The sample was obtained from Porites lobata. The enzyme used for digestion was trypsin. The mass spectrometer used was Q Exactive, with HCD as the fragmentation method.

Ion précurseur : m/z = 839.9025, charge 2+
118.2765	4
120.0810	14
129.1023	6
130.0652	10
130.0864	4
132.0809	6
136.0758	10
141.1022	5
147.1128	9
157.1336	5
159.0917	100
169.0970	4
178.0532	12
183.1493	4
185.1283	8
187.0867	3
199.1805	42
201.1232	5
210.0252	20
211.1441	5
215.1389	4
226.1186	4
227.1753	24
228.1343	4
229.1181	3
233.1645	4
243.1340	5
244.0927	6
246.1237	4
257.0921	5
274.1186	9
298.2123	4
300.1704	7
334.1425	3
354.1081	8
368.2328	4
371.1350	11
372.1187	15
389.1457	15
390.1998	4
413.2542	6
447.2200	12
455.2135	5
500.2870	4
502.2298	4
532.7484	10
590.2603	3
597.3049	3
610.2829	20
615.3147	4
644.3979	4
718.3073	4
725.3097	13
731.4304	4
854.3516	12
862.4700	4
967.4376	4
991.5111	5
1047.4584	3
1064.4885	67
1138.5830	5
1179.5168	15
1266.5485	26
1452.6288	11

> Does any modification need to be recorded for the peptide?
None to report.

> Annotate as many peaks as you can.
147.1128 (y1); 390.1998 (y3); 447.2200 (y4); 610.2829 (y5); 725.3097 (y6); 854.3516 (y7); 967.4376 (y8); 1064.4885 (y9); 532.7484 (y9 2+); 1179.5168 (y10); 590.2603 (y10 2+); 1266.5485 (y11); 1452.6288 (y12); 227.1753 (b2); 413.2542 (b3); 500.2870 (b4); 615.3147 (b5); 129.1023 (y1-H2O); 130.0864 (y1-NH3); 1047.4584 (y9-NH3); 718.3073 (y12-NH3 2+); 597.3049 (b5-H2O); 199.1805 (a2); 183.1493 (internal PL-CO); 211.1441 (internal PL); 215.1389 (internal LE-CO); 243.1340 (internal LE); 244.0927 (internal NE); 246.1237 (internal WS-CO); 274.1186 (internal WS); 300.1704 (internal LW); 371.1350 (internal WSD-H2O); 389.1457 (internal WSD); 455.2135 (internal DPLE); 502.2298 (internal LWSD); 136.0758 (Imm-Y); 159.0917 (Imm-W)

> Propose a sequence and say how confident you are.
LLWSDPLEDYGNEK (very high)